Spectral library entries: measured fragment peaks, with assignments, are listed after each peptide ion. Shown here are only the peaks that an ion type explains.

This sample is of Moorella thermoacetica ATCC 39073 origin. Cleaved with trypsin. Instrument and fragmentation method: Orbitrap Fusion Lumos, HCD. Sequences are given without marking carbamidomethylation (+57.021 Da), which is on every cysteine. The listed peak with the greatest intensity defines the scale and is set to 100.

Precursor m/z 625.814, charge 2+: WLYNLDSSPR
136.076 10 imm Y
159.092 20 imm W
175.119 14 y1
255.149 27 y2-NH3
272.176 51 y2
359.204 2 y3
446.237 23 y4
463.234 2 b3
561.264 20 y5
674.348 15 y6
771.361 4 y7-NH3
788.391 35 y7
933.442 2 y8-H2O
951.455 100 y8
962.429 3 b8-NH3
1064.539 25 y9
Confidence: almost certain, 99%

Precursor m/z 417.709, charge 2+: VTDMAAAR
158.093 22 y1-NH3
173.129 32 a2
175.119 100 y1
183.113 8 b2-H2O
201.124 13 b2
229.130 12 y2-NH3
246.157 7 y2
298.143 7 b3-H2O
300.169 8 y3-NH3
316.154 6 b3
317.193 13 y3
388.231 27 y4
519.273 59 y5
634.298 70 y6
735.345 42 y7
Confidence: almost certain, 99%

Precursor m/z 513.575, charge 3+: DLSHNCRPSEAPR
110.072 100 imm H
158.093 3 y1-NH3
175.119 22 y1
201.124 67 a2
229.118 8 b2
255.145 9 y2-NH3
272.172 6 y2
343.208 11 y3
408.528 26 y10^3
437.538 19 y11^3
475.236 6 y12^3
486.738 14 y8^2
507.574 3 precursor-H2O^3
535.246 6 y9-NH3^2
543.760 55 y9^2
612.290 31 y10^2
646.799 7 y11-H2O^2
647.297 10 y11-NH3^2
655.805 73 y11^2
1069.488 5 y9-NH3
Confidence: almost certain, 99%